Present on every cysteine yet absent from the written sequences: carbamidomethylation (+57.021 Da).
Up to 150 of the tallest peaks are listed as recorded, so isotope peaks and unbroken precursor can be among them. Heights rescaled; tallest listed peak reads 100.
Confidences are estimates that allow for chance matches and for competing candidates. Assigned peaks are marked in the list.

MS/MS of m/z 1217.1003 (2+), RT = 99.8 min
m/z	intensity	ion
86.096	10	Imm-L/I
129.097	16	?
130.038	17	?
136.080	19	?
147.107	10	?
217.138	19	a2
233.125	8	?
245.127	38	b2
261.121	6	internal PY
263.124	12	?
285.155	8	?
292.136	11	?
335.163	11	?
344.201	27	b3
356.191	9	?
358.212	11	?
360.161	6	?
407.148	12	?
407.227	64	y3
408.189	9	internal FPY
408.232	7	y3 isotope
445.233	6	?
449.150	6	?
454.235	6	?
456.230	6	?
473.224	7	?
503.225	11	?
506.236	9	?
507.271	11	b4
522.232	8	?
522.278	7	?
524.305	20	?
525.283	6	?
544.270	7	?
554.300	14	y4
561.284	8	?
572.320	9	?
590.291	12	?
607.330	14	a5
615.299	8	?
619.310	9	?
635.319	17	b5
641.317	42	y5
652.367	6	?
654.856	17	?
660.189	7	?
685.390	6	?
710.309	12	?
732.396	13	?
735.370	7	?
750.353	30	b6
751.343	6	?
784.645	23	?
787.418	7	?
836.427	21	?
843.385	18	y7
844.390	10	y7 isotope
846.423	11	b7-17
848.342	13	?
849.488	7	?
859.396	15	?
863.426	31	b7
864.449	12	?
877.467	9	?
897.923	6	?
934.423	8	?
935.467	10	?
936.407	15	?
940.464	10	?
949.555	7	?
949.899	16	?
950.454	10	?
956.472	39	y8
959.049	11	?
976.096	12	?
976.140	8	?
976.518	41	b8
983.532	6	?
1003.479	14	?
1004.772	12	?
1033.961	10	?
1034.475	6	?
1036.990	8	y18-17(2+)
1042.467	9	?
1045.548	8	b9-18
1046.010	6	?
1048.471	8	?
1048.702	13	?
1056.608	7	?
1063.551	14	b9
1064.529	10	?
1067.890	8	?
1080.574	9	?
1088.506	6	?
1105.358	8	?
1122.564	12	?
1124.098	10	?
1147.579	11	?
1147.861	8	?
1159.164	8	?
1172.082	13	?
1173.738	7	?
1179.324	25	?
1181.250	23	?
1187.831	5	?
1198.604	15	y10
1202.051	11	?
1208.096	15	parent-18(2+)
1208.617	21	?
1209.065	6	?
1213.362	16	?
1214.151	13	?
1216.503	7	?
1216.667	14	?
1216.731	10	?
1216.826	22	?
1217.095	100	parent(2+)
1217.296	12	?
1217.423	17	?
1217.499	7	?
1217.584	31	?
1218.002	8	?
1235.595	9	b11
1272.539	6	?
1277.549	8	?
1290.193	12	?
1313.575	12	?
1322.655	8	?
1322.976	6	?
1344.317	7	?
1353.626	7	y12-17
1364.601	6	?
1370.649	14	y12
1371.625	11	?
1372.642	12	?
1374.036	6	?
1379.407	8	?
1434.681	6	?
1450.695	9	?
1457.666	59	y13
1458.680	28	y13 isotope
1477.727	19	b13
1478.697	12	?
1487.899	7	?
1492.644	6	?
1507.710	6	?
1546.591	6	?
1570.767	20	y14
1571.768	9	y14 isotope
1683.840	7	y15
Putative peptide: MLVYQDLLSGDELLSDSFPYK
Confidence: 0.99
Calculated monoisotopic mass: 2432.1821 Da
Intensity explained: 40%
Bonds covered: 14 of 20
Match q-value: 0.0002
Protein match: Translationally-controlled tumor protein homolog (L484_023512, W9RVE9)

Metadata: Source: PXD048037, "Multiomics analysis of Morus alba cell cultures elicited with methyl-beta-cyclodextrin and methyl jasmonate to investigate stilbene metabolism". The sample comes from Morus alba. Proteins were cut into peptides with trypsin. Fragment spectra were generated by CID and measured on 6550 iFunnel Q-TOF LC/MS.